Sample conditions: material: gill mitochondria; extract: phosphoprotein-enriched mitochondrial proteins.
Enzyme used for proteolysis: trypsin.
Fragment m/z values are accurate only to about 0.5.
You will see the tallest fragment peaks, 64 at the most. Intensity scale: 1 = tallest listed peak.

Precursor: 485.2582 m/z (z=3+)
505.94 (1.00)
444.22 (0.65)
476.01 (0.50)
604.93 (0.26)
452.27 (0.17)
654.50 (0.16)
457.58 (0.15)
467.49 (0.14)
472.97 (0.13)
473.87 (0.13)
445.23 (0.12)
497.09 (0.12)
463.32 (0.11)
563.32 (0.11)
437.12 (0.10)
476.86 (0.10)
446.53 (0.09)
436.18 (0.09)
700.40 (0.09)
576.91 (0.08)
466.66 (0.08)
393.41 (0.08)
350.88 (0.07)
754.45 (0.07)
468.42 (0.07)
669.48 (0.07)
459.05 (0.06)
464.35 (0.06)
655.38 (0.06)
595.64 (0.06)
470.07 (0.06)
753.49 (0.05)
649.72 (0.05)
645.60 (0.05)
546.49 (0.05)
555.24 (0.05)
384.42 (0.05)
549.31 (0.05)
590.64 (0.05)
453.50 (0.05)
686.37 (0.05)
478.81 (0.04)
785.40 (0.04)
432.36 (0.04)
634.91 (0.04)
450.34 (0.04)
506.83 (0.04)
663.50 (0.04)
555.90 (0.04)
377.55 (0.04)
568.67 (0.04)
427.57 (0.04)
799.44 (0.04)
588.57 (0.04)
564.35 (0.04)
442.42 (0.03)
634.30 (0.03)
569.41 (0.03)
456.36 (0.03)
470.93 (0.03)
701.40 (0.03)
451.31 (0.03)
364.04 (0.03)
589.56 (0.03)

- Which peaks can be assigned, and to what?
  y9^2+ 505.94
b4 444.22
b11^2+ 604.93
b12^2+ 654.50
y8^2+ 457.58
b4 isotope 445.23
y5 563.32
b8^2+ 446.53
y6 700.40
b7 754.45
y7 799.44
y5 isotope 564.35
y6 isotope 701.40

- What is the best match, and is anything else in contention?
  ATRDPNVHSMVVK (0.99)

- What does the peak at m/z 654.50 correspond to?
  m/z 654.50 represents b12^2+, namely the first 12 residues (ATRDPNVHSMVV), charge 2+.

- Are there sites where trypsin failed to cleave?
  1, on the C-terminal side of R3.

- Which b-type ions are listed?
  b4, b7, b8, b11 and b12.

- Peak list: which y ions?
  y5, y6, y7, y8 and y9.